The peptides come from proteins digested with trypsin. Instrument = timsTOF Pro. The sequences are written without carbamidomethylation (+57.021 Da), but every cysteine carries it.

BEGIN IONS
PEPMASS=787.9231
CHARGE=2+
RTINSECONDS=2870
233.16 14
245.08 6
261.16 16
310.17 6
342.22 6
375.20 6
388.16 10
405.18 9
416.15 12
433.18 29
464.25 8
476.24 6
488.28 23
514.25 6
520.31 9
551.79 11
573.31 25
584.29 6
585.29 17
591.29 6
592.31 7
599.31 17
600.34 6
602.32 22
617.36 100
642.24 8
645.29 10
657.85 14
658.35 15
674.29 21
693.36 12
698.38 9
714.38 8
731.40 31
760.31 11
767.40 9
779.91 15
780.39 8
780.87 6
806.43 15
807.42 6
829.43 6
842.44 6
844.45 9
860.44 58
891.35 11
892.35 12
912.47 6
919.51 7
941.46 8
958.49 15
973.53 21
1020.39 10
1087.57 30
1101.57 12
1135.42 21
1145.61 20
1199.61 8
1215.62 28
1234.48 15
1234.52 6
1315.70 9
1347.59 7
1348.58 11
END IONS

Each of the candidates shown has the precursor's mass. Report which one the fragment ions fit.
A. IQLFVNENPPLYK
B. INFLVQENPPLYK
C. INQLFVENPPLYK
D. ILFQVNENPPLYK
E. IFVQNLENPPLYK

E

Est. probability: 99%
Fragment matches:
mz,ion
233.16,a2
261.16,b2
310.17,y2
342.22,b3-18
375.20,internal FVQ
488.28,b4
520.31,y4
585.29,b5-17
599.31,y10-18^2+
600.34,y5-17
602.32,b5
617.36,y5
657.85,y11^2+
658.35,y11^2+ iso1
698.38,b6-17
714.38,y6-17
731.40,y6
842.44,y7-18
844.45,b7
860.44,y7
941.46,b8-17
958.49,b8
973.53,y8
1087.57,y9
1215.62,y10
Probably mixed in: NILVDEMDMMHAR/2 at m/z 787.85, with y4 514.25, y5 645.29, y6 760.31, y8 1020.39, y9 1135.42, y10 1234.48